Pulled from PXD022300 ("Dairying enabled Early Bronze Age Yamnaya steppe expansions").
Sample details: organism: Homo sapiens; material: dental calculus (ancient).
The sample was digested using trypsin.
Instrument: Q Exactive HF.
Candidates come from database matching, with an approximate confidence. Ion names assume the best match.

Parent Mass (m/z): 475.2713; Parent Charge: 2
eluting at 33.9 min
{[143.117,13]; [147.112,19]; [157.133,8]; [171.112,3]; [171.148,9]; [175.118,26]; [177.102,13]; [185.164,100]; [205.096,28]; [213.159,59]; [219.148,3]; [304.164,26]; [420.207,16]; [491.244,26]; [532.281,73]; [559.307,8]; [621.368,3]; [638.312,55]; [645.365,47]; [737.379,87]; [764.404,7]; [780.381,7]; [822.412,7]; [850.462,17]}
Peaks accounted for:
* 147.112 = y1
* 420.207 = y4
* 491.244 = y5
* 638.312 = y6
* 737.379 = y7
* 850.462 = y8
* 213.159 = b2
* 185.164 = a2
Interpretation: VLVFASGEK (good, 90%)
Modifications: none
Chemical formula: C44H72N10O13
Calculated monoisotopic mass: 948.5280 Da
Bonds covered: 6 of 8
Neutral mass: 948.528 Da